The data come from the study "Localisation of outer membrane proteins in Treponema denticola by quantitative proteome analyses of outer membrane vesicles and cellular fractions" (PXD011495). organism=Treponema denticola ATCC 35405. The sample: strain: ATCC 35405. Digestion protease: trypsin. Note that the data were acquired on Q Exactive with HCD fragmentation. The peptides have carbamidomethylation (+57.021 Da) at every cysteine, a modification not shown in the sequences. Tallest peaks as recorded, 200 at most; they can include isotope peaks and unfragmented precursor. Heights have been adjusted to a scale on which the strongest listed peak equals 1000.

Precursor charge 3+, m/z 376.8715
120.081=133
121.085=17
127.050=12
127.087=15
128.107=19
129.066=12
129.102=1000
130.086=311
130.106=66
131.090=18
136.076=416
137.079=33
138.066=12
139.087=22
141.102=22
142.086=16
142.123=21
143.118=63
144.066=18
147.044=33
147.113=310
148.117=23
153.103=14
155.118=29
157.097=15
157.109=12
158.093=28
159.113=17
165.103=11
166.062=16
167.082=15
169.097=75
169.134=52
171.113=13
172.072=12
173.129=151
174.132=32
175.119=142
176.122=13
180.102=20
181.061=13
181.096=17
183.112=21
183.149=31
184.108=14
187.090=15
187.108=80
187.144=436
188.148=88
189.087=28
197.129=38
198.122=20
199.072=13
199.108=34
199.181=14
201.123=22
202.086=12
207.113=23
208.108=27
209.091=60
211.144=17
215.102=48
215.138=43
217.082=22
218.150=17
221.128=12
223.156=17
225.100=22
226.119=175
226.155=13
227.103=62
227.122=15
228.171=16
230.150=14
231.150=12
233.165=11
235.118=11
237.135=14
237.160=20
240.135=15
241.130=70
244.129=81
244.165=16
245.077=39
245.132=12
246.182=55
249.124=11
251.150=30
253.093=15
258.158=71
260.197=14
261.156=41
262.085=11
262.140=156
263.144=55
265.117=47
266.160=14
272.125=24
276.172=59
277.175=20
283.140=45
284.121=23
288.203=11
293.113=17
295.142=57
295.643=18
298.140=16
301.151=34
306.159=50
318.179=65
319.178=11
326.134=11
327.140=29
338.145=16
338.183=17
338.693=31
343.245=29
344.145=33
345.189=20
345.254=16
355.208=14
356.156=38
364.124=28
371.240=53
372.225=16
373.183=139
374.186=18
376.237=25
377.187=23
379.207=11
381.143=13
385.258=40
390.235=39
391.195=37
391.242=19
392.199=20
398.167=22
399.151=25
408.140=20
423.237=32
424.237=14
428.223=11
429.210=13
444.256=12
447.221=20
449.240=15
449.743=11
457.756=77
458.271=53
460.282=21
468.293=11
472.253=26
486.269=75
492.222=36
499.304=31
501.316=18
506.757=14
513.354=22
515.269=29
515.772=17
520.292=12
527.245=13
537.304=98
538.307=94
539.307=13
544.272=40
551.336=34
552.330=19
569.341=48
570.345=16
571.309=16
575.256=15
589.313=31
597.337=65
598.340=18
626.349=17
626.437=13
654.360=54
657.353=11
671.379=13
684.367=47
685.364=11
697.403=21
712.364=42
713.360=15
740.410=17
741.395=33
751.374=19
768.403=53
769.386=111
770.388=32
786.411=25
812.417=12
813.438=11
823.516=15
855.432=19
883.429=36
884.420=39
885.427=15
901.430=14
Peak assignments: y1-18 = 129.102; y1-17 = 130.086; y1 = 147.113; y2-17 = 244.129; a2 = 187.108; y8^2 = 457.756; y1-18 13C = 130.106; y3 = 318.179; b2 = 215.102; y2 = 261.156; y5 = 544.272; y3-17 = 301.151; y9^2 = 515.269; b4 = 472.253; y1 13C = 148.117; y4 = 447.221; y1-17 13C = 131.090; y9^2 13C = 515.772; b3-18 = 298.140; y8-17^2 = 449.240; y9-17^2 = 506.757; y5-17 = 527.245; y4-18 = 429.210; a4 = 444.256; y2-17 13C = 245.132; y8-17^2 13C = 449.743; y6 = 657.353; y3 13C = 319.178
Call: VDTRLPEGNK, probability 99%
Mods: none
Monoisotopic mass: 1127.5935 Da
Intensity explained: 28%
Bonds covered: 8 of 9
Source protein: DNA repair protein RecN (recN, Q73N55)
Protein positions: 397-406
Measured neutral mass: 1127.593 Da
Order not fixed by the main ion series: T3-R4